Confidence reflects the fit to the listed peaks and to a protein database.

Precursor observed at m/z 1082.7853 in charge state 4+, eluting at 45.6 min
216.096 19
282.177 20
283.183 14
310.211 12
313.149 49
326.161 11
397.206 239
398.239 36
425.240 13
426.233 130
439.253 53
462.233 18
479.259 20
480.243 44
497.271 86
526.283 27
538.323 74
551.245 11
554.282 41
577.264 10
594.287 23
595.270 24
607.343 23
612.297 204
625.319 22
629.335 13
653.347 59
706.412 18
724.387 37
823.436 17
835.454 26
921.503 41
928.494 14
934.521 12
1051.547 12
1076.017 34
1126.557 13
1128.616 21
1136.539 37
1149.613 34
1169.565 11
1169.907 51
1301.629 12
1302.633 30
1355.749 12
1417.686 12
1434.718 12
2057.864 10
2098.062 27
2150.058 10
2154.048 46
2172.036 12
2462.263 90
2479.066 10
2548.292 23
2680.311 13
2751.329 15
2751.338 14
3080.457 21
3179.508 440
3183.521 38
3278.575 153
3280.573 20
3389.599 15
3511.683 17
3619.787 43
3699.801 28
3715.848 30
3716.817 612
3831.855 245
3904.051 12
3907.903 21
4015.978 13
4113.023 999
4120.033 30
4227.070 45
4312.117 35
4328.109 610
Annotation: y5 at 629.335, y7 at 928.494, y9 at 1128.616, y12 at 1355.749, y20 2+ at 1126.557, y22 at 2462.263, y24 at 2680.311, y25 at 2751.338, y29 at 3179.508, y30 at 3278.575, y31 3+ at 1136.539, y32 3+ at 1169.565, y33 at 3619.787, y34 at 3716.817, y35 at 3831.855, y36 3+ at 1301.629, y37 at 4015.978, y38 at 4113.023, y39 at 4227.070, b2 at 216.096, b3 at 313.149, b4 at 426.233, b5 at 497.271, b6 at 612.297, b9 at 921.503, b11 at 1149.613, b35 at 3699.801, y31-H2O at 3389.599, b5-H2O at 479.259, b5-NH3 at 480.243, b6-H2O at 594.287, b6-NH3 at 595.270, a4 at 398.239, prec at 4328.109, internal-PIV at 310.211, internal-PIAD at 397.206, internal-DPIV at 425.240, internal-PIVE at 439.253, internal-PIVEV at 538.323, internal-PIADPI at 607.343
Likeliest peptide: TNPIADPIVEVPDTDAMSPLVHMDSTPEGAVTVWINRPDK (90%)
PTMs: none; Elemental formula: C189H299N49O63S2; Mass error: -0.5 ppm; Matched intensity: 84%; Cleavages seen: 19 of 39; Protein match: Methylglutaconyl-CoA hydratase (CCNA_02251, A0A0H3CA75); Protein positions: 2-41; Taxon: Caulobacter vibrioides; Neutral mass: 4327.112 Da; Stretches of unproven order: P12-D15, M17-S18, P19-L20, V21-E28, G29-V31, T32-V33, W34-I35, N36-K40

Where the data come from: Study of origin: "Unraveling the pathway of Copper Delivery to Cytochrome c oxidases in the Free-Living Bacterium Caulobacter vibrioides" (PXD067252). Derived from Caulobacter vibrioides NA1000. Sample details: strain: NA1000; material: whole cells. Digestion protease: trypsin. Instrument: timsTOF Pro.